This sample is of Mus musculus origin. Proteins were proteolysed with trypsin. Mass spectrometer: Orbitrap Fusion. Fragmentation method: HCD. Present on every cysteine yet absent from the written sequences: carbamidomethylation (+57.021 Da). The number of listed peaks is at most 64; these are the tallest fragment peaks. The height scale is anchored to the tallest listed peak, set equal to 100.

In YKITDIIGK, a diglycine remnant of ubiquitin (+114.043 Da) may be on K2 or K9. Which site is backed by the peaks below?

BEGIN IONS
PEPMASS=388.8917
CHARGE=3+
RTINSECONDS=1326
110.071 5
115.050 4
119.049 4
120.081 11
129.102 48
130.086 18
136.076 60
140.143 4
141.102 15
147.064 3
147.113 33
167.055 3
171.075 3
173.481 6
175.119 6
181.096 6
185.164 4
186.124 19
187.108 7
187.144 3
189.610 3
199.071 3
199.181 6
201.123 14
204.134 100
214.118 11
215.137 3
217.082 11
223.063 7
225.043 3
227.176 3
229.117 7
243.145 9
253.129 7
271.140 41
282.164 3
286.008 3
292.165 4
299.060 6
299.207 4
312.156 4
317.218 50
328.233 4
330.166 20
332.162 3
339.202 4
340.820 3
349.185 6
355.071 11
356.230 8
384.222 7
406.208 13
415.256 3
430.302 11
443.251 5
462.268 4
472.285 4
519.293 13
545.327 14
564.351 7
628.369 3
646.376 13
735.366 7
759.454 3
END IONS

Ion(s) y1 at 147.113, y2 at 204.134 and y3 at 317.218: match for K2, no match for K9. Localized to K2: YK[GG]ITDIIGK.

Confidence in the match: confident, 99%
What each peak is: 129.10 (y1-H2O) | 130.09 (y1-NH3) | 136.08 (imm Y) | 147.11 (y1) | 186.12 (y2-H2O) | 187.11 (y2-NH3) | 187.14 (internal IT-CO) | 199.07 (internal TD-H2O) | 199.18 (internal II-CO) | 201.12 (internal DI-CO) | 204.13 (y2) | 215.14 (internal IT) | 217.08 (internal TD) | 227.18 (internal II) | 229.12 (internal DI) | 299.21 (y3-H2O) | 312.16 (internal ITD-H2O) | 317.22 (y3) | 328.23 (internal K[GG]I-CO) | 330.17 (internal ITD) | 356.23 (internal K[GG]I) | 406.21 (b2) | 430.30 (y4) | 443.25 (internal ITDI) | 519.29 (b3) | 545.33 (y5) | 628.37 (y6-H2O) | 646.38 (y6) | 735.37 (b5) | 759.45 (y7)